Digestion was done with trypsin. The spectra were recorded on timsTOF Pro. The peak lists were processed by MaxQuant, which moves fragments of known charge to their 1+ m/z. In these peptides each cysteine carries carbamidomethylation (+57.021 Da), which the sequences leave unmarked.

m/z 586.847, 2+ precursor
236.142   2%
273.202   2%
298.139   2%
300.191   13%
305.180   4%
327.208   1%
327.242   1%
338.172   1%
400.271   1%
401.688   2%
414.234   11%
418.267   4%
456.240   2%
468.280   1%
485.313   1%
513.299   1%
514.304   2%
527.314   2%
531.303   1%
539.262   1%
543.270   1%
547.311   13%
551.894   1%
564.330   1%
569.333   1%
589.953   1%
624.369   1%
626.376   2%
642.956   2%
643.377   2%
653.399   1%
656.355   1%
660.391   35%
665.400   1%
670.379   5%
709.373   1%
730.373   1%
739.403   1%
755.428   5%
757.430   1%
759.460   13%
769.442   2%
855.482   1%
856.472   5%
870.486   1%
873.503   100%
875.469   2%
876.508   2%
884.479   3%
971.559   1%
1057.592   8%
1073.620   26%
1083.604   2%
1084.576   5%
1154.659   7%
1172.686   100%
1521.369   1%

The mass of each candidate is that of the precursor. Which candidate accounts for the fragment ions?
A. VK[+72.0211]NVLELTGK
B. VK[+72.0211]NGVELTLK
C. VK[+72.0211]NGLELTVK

A
Looking at matched b and y ions, we get 11 for A, 5 for B and 5 for C.

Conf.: fairly confident
Explained peaks: b2 = 300.19; y3 = 305.18; b3 = 414.23; y4 = 418.27; b4 = 513.30; int(K[+72.0211]NVL) = 527.31; y5 = 547.31; y6 = 660.39; b6 = 755.43; y7 = 759.46; y8-NH3 = 856.47; y8 = 873.50; y9 = 1073.62; p = 1172.69